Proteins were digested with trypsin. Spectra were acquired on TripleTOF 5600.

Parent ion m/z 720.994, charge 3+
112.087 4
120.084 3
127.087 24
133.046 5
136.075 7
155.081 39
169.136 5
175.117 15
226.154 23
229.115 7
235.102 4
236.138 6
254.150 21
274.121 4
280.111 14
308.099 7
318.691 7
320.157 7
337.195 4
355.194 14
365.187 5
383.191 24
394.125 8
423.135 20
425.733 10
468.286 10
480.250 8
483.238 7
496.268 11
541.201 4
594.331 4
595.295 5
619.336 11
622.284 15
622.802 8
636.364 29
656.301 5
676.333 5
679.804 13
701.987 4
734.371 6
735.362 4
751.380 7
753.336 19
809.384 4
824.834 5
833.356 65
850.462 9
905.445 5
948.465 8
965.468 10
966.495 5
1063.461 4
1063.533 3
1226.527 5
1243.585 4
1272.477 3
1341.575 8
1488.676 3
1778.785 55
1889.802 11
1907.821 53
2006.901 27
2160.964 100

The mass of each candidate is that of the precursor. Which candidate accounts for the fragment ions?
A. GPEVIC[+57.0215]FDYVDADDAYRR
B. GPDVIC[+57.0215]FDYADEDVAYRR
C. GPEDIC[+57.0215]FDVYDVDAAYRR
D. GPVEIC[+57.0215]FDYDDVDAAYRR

D (GPVEIC[+57.0215]FDYDDVDAAYRR). Matched ions (b and y): 12 for A, 3 for B, 9 for C and 20 for D.

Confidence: 0.99
Marked peaks: {"112.087": "imm(R-NH3)", "120.084": "imm(F)", "127.087": "a2", "136.075": "imm(Y)", "155.081": "b2", "175.117": "y1", "226.154": "a3", "236.138": "b3-H2O", "254.150": "b3", "274.121": "int IC[+57.0215]", "365.187": "b4-H2O", "383.191": "b4", "394.125": "int DYD", "423.135": "int C[+57.0215]FD", "425.733": "y7++", "483.238": "y8++", "496.268": "b5", "619.336": "y5-NH3", "622.284": "y10++", "636.364": "y5", "656.301": "b6", "679.804": "y11++", "701.987": "y17+++", "734.371": "y6-NH3", "751.380": "y6", "753.336": "y12++", "824.834": "y13-NH3++", "833.356": "y13++", "850.462": "y7", "948.465": "y8-NH3", "965.468": "y8", "1063.461": "b9-H2O", "1226.527": "y10-NH3", "1243.585": "y10", "1341.575": "y11-NH3", "1778.785": "y14", "1889.802": "y15-H2O", "1907.821": "y15", "2006.901": "y16", "2160.964": "precursor"}